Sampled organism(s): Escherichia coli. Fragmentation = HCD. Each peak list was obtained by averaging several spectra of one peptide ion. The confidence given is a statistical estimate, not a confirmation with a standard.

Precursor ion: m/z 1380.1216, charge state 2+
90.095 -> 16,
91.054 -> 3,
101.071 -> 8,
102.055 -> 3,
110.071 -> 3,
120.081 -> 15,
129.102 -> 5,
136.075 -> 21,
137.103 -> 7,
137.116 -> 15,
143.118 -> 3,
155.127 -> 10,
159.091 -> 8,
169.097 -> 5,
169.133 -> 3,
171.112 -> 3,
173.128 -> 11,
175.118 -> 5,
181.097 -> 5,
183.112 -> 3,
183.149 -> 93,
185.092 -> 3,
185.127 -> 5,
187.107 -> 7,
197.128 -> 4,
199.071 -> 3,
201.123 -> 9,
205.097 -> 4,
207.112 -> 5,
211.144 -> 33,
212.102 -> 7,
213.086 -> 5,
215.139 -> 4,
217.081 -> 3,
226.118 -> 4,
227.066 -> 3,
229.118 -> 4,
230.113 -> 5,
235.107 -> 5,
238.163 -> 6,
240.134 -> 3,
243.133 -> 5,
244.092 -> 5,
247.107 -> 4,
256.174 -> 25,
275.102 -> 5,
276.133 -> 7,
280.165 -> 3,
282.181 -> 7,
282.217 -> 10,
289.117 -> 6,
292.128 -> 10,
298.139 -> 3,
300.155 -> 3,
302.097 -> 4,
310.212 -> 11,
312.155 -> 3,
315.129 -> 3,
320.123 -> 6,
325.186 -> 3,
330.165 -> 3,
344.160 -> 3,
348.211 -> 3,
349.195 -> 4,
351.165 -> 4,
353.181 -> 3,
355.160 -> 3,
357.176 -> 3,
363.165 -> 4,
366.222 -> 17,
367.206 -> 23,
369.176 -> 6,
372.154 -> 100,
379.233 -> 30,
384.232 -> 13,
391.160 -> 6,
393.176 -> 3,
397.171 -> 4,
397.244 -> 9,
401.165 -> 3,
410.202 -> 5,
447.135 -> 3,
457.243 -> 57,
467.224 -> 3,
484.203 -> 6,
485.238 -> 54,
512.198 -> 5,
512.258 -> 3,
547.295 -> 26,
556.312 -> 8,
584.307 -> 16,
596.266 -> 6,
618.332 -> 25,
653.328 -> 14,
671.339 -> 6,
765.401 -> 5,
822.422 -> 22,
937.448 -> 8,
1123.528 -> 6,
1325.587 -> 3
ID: QYPIVSIEDGLDESDWDGFAYQTK(-nh3) (confidence 60%) / something unlisted (confidence 40%)
What each peak is: 101.07 a1+, 102.06 imm(E), 120.08 imm(F), 136.08 imm(Y), 159.09 imm(W), 275.10 b2-NH3+, 276.13 internal GFA, 292.13 b2+, 302.10 internal EDG, 310.21 internal PIV, 312.16 internal SIE-H2O, 320.12 internal DGF, 330.17 internal SIE, 363.17 internal AYQ, 372.15 b3-NH3+, 391.16 internal DGFA, 393.18 internal YQT, 397.24 internal PIVS, 401.17 internal DGLD, 447.14 internal DESD, 485.24 b4-NH3+, 584.31 b5-NH3+, 671.34 b6-NH3+